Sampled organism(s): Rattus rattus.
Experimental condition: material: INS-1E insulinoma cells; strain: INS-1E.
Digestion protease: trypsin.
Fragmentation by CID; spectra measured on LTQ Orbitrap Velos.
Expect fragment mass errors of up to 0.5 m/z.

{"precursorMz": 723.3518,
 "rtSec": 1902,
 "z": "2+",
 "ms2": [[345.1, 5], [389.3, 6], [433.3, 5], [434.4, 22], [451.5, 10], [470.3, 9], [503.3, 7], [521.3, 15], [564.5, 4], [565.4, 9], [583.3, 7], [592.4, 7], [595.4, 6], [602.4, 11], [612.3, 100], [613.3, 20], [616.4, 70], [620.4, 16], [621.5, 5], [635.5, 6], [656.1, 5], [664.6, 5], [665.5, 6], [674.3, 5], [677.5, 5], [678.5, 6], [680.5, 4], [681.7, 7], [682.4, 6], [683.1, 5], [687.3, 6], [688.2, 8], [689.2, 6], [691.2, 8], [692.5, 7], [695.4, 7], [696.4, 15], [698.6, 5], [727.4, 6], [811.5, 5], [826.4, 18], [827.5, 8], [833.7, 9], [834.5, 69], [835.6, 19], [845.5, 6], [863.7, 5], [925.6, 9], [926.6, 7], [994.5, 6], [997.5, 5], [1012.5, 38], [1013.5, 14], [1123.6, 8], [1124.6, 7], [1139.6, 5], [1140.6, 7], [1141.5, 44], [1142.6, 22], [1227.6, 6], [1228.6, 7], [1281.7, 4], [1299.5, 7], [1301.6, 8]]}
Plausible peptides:
- [iTRAQ8plex]-ESVVDYC[Carbamidomethyl]NR (almost certain)
Mass error: -2.3 ppm
Share of listed intensity explained: 50%
Bond coverage: 6 of 8
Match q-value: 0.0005
Protein match: Translocation protein SEC62 (Sec62, Q7TP42)
Peak identities:
434.4  b1
503.3  b2-H2O
521.3  b2
592.4  a3
595.4  y4-NH3
602.4  b3-H2O
612.3  y4
613.3  y4 iso1
620.4  b3
621.5  b3 iso1
727.4  y5
826.4  y6
827.5  y6 iso1
834.5  b5
835.6  b5 iso1
925.6  y7
994.5  y8-H2O
997.5  b6
1012.5  y8
1013.5  y8 iso1
1139.6  b7-H2O